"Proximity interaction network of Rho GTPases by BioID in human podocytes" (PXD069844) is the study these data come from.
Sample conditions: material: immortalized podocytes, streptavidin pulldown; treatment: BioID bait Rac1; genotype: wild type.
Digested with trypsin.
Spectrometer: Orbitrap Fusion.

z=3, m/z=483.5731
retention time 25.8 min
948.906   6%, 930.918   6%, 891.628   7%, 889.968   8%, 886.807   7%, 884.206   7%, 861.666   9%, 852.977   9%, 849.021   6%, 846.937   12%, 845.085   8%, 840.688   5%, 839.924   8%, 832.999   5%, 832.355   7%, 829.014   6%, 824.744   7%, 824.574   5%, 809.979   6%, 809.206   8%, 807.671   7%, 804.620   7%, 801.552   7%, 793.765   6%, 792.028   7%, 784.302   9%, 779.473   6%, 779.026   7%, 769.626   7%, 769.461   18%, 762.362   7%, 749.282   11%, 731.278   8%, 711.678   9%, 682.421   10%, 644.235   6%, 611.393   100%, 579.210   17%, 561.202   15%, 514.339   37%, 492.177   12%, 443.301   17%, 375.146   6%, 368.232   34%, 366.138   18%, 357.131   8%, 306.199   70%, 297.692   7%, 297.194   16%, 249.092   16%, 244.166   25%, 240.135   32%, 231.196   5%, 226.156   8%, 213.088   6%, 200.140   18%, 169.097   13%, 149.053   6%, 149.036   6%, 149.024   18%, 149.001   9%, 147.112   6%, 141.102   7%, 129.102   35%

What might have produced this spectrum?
{"M(+15.99)TENSTSAPAAKPK": "99%"}

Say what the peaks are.
  129.10 y_1-H2O
  141.10 internal-AP-CO
  147.11 y_1
  169.10 internal-AP
  200.14 internal-AK
  226.16 y_2-H2O
  240.14 internal-APA
  244.17 y_2
  249.09 b_2
  297.19 internal-AKP
  306.20 y_6^2
  368.23 internal-PAAK
  443.30 y_4
  492.18 b_4
  514.34 y_5
  561.20 b_5-H2O
  579.21 b_5
  611.39 y_6
  682.42 y_7
  749.28 b_7-H2O
  769.46 y_8

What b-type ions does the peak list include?
b2, b4 and b5.

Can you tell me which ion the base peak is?
m/z: 611.393 | Ion: y_6 | Description: the last 6 residues (PAAKPK), charge 1+

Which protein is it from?
Histone H1.0 (H1-0, P07305), residues 1 to 14.